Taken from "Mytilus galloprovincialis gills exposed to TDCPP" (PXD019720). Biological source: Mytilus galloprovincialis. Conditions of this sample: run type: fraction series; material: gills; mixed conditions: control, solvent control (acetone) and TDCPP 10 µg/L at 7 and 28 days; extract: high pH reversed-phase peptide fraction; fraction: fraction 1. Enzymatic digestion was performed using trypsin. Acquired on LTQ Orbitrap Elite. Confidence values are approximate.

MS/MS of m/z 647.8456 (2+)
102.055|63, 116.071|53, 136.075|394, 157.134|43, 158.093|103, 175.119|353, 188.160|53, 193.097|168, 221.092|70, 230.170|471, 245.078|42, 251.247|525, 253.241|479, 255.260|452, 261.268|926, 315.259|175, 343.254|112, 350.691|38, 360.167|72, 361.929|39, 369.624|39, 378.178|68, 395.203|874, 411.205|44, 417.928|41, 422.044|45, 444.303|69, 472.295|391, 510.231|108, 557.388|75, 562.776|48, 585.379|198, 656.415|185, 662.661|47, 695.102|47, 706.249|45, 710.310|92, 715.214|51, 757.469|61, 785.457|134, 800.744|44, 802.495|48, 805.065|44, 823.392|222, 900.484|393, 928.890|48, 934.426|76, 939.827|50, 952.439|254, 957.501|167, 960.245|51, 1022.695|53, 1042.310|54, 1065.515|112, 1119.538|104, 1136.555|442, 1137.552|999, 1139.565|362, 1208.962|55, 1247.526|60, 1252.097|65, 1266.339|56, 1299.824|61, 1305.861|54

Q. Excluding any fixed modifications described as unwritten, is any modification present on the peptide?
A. Yes. Reportable: a TMT 6/10/11-plex tag on the N-terminus.

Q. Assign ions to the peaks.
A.
* 175.119 = y1 +R
* 395.203 = y3 +GY
* 510.231 = y4 +D
* 710.310 = y6 +AE
* 823.392 = y7 +I
* 952.439 = y8 +E
* 343.254 = b1 +[+229.1629]-I
* 472.295 = b2 +E
* 585.379 = b3 +I
* 656.415 = b4 +A
* 785.457 = b5 +E
* 900.484 = b6 +D
* 957.501 = b7 +G
* 158.093 = y1-NH3
* 378.178 = y3-NH3
* 934.426 = y8-H2O
* 315.259 = a1
* 444.303 = a2
* 557.388 = a3
* 102.055 = immonium E
* 136.075 = immonium Y
* 230.170 = tag ion

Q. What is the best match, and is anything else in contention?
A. [+229.1629]-IEIAEDGYR
Match confidence: 0.99

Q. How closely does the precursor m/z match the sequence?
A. m/z calculated: 647.8457. Resulting error: -0.1 ppm.